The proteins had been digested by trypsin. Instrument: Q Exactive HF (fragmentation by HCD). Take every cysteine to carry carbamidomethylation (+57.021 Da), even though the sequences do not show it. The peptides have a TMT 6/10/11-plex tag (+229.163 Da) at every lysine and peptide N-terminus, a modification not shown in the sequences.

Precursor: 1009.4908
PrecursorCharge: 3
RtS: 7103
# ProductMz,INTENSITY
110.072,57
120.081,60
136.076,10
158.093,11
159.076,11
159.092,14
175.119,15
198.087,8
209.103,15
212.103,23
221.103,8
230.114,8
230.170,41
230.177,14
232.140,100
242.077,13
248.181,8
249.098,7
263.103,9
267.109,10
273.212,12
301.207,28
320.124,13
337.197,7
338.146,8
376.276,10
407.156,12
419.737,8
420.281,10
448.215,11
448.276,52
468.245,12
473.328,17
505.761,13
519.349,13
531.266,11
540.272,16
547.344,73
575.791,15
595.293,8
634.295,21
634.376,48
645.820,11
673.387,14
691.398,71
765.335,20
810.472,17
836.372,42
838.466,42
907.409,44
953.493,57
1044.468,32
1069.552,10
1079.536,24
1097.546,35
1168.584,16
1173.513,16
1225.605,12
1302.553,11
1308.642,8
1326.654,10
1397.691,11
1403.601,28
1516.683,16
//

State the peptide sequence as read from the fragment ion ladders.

A neutral mass of 3025.451 Da follows from the precursor at m/z 1009.4908 with charge 3+.

Starting from water plus a proton (19.018), the y series reads from the C-terminus:
y1 175.119: +156.101 = R
y2 232.140: +57.021 = G
y4 448.215: +216.075 = a mass that would fit D + T, or E + S
y5 634.295: +186.080 = W
y6 765.335: +131.040 = M
y7 836.372: +71.037 = A
y8 907.409: +71.037 = A
y9 1044.468: +137.059 = H
y10 1173.513: +129.045 = E
y11 1302.553: +129.040 = E
y12 1403.601: +101.048 = T
y13 1516.683: +113.082 = L/I
How far from the last y ion to MH+? 1509.77 = a gap of unknown composition

b ladder (N-terminus first), start = proton (1.007):
b1 301.207: +300.200 = A with the terminal +229.16
b2 448.276: +147.069 = F
b3 547.344: +99.068 = V
b4 634.376: +87.032 = S
b5 691.398: +57.022 = G
b6 838.466: +147.068 = F
b7 953.493: +115.027 = D
b9 1097.546: +144.053 = a mass that would fit G + S
b10 1168.584: +71.038 = A
b11 1225.605: +57.021 = G
b12 1326.654: +101.049 = T
b13 1397.691: +71.037 = A

Between the cleavages of b 1397.691 and y 1516.683, by the precursor mass: 113.09 = L/I

That gives AFVSGFD[144.053]AGTALLTEEHAAMW[216.075]GR; these steps do not settle the rest. Each L may be isoleucine.

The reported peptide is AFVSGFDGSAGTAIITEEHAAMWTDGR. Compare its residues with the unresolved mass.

GS weighs 144.053, for the gap of 144.053.
TD weighs 216.075, for the gap of 216.075.
Calculated mass 3025.444 Da; observed 3025.451 Da.

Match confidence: 0.99
Marked peaks:
mz,ion
175.119,y_1
232.140,y_2
448.215,y_4
634.295,y_5
765.335,y_6
836.372,y_7
907.409,y_8
1044.468,y_9
1173.513,y_10
1302.553,y_11
1403.601,y_12
1516.683,y_13
301.207,b_1
448.276,b_2
547.344,b_3
634.376,b_4
691.398,b_5
838.466,b_6
953.493,b_7
1097.546,b_9
1168.584,b_10
1225.605,b_11
1326.654,b_12
1397.691,b_13
158.093,y_1-17
673.387,b_5-18
1079.536,b_9-18
1308.642,b_12-18
273.212,a_1
420.281,a_2
519.349,a_3
810.472,a_6
1069.552,a_9
159.076,internal SA
209.103,internal HA
212.103,internal AGT-18
230.114,internal AGT
249.098,internal EH-18
263.103,internal FD
267.109,internal EH
320.124,internal GFD
338.146,internal EHA
407.156,internal SGFD
110.072,immonium H
120.081,immonium F
159.092,immonium W
230.170,whole tag